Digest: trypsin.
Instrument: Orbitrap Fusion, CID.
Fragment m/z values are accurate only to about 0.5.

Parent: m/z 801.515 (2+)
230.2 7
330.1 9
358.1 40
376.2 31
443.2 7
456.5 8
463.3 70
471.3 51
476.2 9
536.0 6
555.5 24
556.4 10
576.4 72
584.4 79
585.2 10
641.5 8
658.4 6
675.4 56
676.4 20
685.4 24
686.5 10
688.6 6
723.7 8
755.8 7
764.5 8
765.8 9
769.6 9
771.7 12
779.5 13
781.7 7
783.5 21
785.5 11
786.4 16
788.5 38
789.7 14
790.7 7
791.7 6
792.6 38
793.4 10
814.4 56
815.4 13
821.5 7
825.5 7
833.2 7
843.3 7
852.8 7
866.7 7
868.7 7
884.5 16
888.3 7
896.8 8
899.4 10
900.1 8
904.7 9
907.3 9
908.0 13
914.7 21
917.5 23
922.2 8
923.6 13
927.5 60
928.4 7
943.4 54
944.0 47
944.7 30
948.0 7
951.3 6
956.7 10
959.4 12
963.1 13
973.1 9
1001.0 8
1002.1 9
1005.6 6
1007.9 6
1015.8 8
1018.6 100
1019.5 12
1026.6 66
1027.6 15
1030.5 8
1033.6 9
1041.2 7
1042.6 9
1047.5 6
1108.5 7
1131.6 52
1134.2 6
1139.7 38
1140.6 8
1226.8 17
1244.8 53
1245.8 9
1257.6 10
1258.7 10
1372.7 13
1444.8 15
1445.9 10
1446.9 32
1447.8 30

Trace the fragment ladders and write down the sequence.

Precursor m/z 801.515, charge 2+, neutral mass 1601.015 Da.

In the y series, reading runs from the C-terminus and begins at water plus a proton (19.018):
y1 376.2: +357.2 = K(+229.16)
y2 463.3: +87.1 = S
y3 576.4: +113.1 = L/I
y4 675.4: +99.0 = V
y5 788.5: +113.1 = L/I
y6 917.5: +129.0 = E
y7 1018.6: +101.1 = T
y8 1131.6: +113.0 = L/I
y9 1244.8: +113.2 = L/I
Mass difference, last y ion to MH+: 357.2 = Q with the terminal +229.16

b ions read from the N-terminal end; the starting point is a proton (1.007):
b1 358.1: +357.1 = Q with the terminal +229.16
b2 471.3: +113.2 = L/I
b3 584.4: +113.1 = L/I
b4 685.4: +101.0 = T
b5 814.4: +129.0 = E
b6 927.5: +113.1 = L/I
b7 1026.6: +99.1 = V
b8 1139.7: +113.1 = L/I
What is left from the last b ion to MH+ less water: 444.3 = a gap that fits K(+229.16) + S (order open)

Sequence matched: [TMT6plex]-QLITELVISK[TMT6plex] (theoretical mass 1601.017 Da). The steps do not tell L from I, so the letters chosen there are not shown by the ladders.

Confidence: 99%
Annotated peaks:
* 1018.6 = y7
* 584.4 = b3
* 576.4 = y3
* 463.3 = y2
* 1026.6 = b7
* 927.5 = b6
* 675.4 = y4
* 814.4 = b5
* 1244.8 = y9
* 1131.6 = y8
* 471.3 = b2
* 358.1 = b1
* 1139.7 = b8
* 788.5 = y5
* 792.6 = parent-H2O 2+
* 376.2 = y1
* 685.4 = b4
* 917.5 = y6
* 676.4 = y4 isotope
* 1226.8 = b9 or y9-H2O
* 786.4 = a5
* 1027.6 = b7 isotope
* 815.4 = b5 isotope
* 1019.5 = y7 isotope
* 686.5 = b4 isotope
* 585.2 = b3 isotope
* 330.1 = a1
* 1245.8 = y9 isotope
* 1140.6 = b8 isotope
* 443.2 = a2
* 928.4 = b6 isotope
* 658.4 = y4-NH3